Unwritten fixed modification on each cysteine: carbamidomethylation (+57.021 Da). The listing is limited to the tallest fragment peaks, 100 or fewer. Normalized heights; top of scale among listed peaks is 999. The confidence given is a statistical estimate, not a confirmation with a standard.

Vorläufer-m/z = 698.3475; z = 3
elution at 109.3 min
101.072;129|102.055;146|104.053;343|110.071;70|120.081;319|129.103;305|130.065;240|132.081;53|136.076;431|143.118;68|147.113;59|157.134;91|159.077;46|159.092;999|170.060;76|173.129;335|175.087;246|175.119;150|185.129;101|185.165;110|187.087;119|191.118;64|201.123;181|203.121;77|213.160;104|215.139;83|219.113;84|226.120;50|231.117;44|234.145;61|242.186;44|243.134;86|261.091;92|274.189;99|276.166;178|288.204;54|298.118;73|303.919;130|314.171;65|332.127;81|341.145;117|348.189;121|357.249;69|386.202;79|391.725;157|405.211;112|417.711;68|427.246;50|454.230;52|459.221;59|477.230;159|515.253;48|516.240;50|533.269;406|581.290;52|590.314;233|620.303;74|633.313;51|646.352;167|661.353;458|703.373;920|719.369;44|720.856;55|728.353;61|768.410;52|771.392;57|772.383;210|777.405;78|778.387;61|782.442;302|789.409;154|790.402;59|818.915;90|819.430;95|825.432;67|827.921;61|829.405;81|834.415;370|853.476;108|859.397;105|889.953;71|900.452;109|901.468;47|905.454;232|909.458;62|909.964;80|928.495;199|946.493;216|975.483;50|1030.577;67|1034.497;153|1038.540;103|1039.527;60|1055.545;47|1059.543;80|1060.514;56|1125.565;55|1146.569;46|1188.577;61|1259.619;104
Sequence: LKTLEEDVMEAMGIQETR
Assignment confidence: very strong, 99%
Other contenders: none in contention
Modified residues: none; Calculated mass: 2092.0180 Da; Precursor error: +1.3 ppm; Protein: Large ribosomal subunit protein uL24m (Mrpl24, Q9CQ06); Position in protein: 191-208; Neutral mass: 2092.021 Da
Ion assignments: 101.072 -> immonium Q; 102.055 -> immonium E; 104.053 -> immonium M; 175.119 -> y1; 242.186 -> b2; 276.166 -> y2; 332.127 -> internal MEA; 405.211 -> y3; 417.711 -> y7 2+; 515.253 -> y4-H2O; 516.240 -> y4-NH3; 533.269 -> y4; 646.352 -> y5; 703.373 -> y6; 834.415 -> y7; 905.454 -> y8; 928.495 -> b8; 1034.497 -> y9; 1059.543 -> b9; 1188.577 -> b10; 1259.619 -> b11

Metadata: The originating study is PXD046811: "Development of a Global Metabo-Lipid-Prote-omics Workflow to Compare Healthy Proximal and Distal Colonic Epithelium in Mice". Source organism: Mus musculus. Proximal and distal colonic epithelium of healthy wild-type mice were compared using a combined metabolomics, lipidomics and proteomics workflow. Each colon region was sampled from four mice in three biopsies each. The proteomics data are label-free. Sample conditions: genotype: wild type; health: healthy. The digest was prepared with trypsin. Instrument used: Q Exactive HF-X. Fragmentation used: HCD.